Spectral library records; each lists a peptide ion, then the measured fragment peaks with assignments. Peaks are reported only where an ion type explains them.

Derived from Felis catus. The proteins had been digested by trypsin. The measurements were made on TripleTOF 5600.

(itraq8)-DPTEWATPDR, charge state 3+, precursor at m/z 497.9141
	{102.056, 40} [imm. E]
	{159.091, 496} [imm. W]
	{171.112, 39} [internal PT-CO]
	{175.119, 269} [y1+]
	{181.096, 75} [internal PT-H2O]
	{185.092, 32} [internal PD-CO]
	{199.105, 27} [internal PT]
	{213.088, 58} [internal PD]
	{273.122, 67} [y2-NH3+]
	{290.145, 26} [y2+]
	{305.212, 34} [intact tag]
	{370.172, 161} [y3-NH3+]
	{387.198, 215} [y3+]
	{420.237, 999} [b1+]
	{471.221, 32} [y4-NH3+]
	{488.246, 150} [y4+]
	{517.284, 36} [b2+]
	{541.271, 74} [y5-H2O+]
	{559.281, 235} [y5+]
	{600.333, 99} [b3-H2O+]
	{618.346, 40} [b3+]
	{719.385, 37} [a4+]
	{745.352, 56} [y6+]
	{747.374, 100} [b4+]
	{874.408, 42} [y7+]
Assignment confidence: high, 99%